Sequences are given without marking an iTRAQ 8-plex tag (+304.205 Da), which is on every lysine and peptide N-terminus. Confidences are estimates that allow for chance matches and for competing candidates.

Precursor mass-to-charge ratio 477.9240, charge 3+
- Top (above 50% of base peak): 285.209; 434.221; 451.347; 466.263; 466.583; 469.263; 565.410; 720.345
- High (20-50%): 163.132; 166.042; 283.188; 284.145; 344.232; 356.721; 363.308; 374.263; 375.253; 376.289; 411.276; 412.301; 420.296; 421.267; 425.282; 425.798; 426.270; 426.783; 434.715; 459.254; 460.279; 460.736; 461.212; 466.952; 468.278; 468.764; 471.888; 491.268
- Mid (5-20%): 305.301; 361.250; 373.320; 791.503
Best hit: ADNN[+0.9840]FNK, 0.25 or ADN[+0.9840]NFNK, 0.15
The peaks do not settle the modification site.
Peak annotations for the leading candidate: 283.19 -> y2++ | 356.72 -> y3++ | 491.27 -> b2 | 720.35 -> b4

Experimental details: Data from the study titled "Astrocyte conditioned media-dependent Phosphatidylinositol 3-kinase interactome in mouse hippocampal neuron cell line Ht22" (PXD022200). Material from Mus musculus was analysed. Experimental condition: strain: Ht22; material: cells; extract: PI3K p85 immunoprecipitate; mixed channels: astrocyte conditioned media x3, cell-free media x3, blocking-peptide negative control. Digested with trypsin. For these measurements the instrument was Orbitrap Fusion and fragmentation was done by CID.